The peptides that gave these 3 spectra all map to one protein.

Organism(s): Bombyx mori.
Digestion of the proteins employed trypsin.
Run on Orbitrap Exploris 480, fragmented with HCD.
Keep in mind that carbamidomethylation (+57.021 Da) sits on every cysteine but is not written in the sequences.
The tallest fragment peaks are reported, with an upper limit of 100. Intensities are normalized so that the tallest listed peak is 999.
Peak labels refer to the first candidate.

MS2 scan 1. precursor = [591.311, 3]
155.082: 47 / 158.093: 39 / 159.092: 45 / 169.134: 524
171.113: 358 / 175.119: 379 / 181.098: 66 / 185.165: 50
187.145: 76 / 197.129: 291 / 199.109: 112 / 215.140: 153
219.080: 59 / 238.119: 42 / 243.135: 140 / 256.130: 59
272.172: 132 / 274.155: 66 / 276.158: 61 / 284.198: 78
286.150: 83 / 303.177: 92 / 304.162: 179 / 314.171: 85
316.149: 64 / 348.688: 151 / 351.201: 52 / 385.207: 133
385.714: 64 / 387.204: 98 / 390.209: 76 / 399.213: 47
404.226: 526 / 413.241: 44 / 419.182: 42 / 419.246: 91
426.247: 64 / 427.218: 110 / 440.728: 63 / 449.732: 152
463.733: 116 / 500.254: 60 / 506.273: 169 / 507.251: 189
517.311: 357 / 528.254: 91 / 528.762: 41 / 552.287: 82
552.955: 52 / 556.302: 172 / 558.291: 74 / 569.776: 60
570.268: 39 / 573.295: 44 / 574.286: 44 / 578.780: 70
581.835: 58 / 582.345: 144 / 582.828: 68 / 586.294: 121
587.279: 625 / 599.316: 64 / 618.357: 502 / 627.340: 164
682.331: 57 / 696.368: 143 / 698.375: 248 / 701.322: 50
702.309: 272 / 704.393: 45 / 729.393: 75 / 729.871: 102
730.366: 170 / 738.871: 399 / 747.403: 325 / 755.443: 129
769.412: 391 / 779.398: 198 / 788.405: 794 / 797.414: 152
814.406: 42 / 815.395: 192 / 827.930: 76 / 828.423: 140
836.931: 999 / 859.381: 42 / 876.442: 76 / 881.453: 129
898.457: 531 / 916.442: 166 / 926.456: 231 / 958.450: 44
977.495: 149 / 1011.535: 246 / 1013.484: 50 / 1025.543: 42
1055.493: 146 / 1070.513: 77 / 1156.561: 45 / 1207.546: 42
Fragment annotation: 836.93 y14(2+); 788.41 y13(2+); 404.23 y3; 169.13 a2; 618.36 y5; 738.87 y12(2+); 175.12 y1; 517.31 y4; 747.40 y6; 197.13 b2; 779.40 y13-H2O(2+); 730.37 y12-H2O(2+) iso1; 215.14 int. TL; 977.50 y8; 696.37 int. PVLRDD; 828.42 y14-NH3(2+); 729.87 y12-H2O(2+); 387.20 y3-NH3; 303.18 y2; 286.15 y2-NH3; 827.93 y14-H2O(2+); 187.15 int. TL-CO; 876.44 y7; 729.39 y6-H2O; 558.29 y14(3+); 682.33 y11(2+); 1207.55 y10; 158.09 y1-NH3
Leading candidate: VPVLRDDTEETLTQR (0.99)

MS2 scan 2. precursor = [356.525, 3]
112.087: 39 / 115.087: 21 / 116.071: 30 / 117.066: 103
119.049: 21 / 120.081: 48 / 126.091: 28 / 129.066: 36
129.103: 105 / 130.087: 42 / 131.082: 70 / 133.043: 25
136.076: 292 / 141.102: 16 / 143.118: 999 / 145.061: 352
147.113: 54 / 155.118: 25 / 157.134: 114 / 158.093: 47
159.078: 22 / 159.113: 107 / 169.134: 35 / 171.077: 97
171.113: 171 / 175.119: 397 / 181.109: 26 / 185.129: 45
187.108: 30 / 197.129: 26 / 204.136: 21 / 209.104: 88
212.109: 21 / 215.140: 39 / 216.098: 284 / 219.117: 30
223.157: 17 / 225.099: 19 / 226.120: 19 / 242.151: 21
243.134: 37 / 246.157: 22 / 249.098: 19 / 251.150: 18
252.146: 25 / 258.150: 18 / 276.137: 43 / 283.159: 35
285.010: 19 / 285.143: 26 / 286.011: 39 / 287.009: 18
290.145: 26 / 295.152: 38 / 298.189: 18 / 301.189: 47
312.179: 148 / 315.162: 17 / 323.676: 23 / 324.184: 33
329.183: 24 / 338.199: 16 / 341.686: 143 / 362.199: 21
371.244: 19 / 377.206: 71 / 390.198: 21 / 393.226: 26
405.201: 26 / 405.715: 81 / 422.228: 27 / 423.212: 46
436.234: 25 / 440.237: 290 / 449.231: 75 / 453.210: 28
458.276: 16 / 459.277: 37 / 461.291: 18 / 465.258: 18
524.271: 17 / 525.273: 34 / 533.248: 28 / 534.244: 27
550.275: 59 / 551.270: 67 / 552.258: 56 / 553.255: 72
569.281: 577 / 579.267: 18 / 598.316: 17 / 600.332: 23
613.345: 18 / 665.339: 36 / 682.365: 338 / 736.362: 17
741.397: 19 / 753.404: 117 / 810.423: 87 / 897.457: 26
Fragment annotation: 143.12 a2; 569.28 y4; 175.12 y1; 145.06 int. SG; 682.37 y5; 440.24 y3; 216.10 int. SGA; 171.11 b2; 312.18 y2; 341.69 y5(2+); 753.40 y6; 157.13 int. AL-CO; 159.11 int. VS-CO; 117.07 int. SG-CO; 810.42 y7; 405.72 y7(2+); 449.23 y8(2+); 377.21 y6(2+); 551.27 y4-H2O; 552.26 y4-NH3; 158.09 y1-NH3; 423.21 y3-NH3; 185.13 int. AL; 276.14 y4-H2O(2+); 112.09 R-NH3 immonium; 215.14 int. LE-CO; 295.15 y2-NH3; 243.13 int. LE; 665.34 y5-NH3; 129.07 int. GA; 187.11 int. VS; 422.23 y3-H2O; 285.14 y4(2+); 897.46 y8; 329.18 int. SGAL; 242.15 int. GAL; 212.11 y3-NH3(2+)
Leading candidate: AVSGALEQHR (0.99)

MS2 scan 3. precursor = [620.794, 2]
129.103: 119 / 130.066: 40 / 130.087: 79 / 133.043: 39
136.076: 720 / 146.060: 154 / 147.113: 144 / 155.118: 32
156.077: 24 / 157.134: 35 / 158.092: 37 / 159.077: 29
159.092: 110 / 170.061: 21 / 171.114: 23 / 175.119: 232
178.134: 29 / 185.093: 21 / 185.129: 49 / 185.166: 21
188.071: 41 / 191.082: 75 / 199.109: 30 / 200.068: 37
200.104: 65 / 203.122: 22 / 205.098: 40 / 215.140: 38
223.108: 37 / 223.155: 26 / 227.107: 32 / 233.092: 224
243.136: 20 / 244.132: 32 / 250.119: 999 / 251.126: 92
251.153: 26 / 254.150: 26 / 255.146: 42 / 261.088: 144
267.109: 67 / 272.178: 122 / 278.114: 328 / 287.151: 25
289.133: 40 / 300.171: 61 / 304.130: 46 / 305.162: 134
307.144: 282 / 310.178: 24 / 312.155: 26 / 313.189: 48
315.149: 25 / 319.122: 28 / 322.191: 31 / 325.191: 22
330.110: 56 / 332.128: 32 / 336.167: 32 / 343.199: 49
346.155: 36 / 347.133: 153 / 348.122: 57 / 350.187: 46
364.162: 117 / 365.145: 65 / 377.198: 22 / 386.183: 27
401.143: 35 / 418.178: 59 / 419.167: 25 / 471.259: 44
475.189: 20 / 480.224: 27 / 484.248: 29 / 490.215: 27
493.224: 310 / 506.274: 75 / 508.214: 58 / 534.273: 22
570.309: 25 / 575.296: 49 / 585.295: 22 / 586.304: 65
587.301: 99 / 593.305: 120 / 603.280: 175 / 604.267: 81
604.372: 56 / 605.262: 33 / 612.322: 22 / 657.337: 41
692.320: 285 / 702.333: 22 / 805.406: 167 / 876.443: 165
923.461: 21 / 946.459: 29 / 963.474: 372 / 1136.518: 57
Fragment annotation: 250.12 a2; 136.08 Y immonium; 963.47 y8; 278.11 b2; 493.22 y3; 692.32 y5; 307.14 y2; 603.28 b6-NH3; 805.41 y6; 876.44 y7; 347.13 b3-H2O; 147.11 y1; 261.09 b2-NH3; 129.10 y1-H2O; 159.09 W immonium; 130.09 y1-NH3; 200.10 int. AQ; 365.15 b3; 418.18 b4-H2O; 348.12 b3-NH3; 185.13 int. AL; 343.20 int. SALA; 313.19 int. LAQ; 289.13 y2-H2O; 133.04 C(cam) immonium; 157.13 int. AL-CO; 159.08 int. SA; 386.18 int. AQW; 315.15 int. QW; 287.15 int. QW-CO
Leading candidate: NYSALAQWCK (0.99)

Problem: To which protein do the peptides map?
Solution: Trifunctional purine biosynthetic protein adenosine-3 (A0A8R1WJ54).

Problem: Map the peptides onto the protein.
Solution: NYSALAQWCK (55-64), AVSGALEQHR (1233-1242), VPVLRDDTEETLTQR (1317-1331).

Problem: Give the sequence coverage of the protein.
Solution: A total of 35 of 1364 residues (3%).